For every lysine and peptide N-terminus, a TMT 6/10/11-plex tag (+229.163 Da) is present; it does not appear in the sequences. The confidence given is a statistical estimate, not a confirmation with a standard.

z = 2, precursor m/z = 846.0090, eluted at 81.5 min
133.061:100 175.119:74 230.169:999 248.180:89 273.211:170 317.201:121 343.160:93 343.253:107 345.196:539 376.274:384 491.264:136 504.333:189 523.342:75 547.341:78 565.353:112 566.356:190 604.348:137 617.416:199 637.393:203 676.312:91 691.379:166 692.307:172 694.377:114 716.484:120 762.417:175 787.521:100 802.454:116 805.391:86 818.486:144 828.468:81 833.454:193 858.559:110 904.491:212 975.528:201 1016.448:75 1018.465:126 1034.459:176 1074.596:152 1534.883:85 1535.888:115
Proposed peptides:
1. SSSLSAAAAVLQK (0.99)
Theoretical neutral mass: 1690.0031 Da | Intensity explained: 53% | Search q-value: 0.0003 | Organism: Drosophila melanogaster | Observed mass: 1690.003 Da
Assignments:
376.274 y1
504.333 y2
617.416 y3
716.484 y4
787.521 y5
858.559 y6
317.201 b1
491.264 b3
604.348 b4
691.379 b5
762.417 b6
833.454 b7
904.491 b8
975.528 b9
1074.596 b10
230.169 tag ion

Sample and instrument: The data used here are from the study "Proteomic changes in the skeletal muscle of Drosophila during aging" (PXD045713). Sample organism: Drosophila melanogaster. Conditions of this sample: run type: fraction series; strain: w1118; material: thorax (skeletal muscle), male; mixed conditions: age 1 week and 8 weeks; fraction: 4. The proteins had been digested by trypsin. Mass spectrometer Orbitrap Fusion, fragmentation HCD.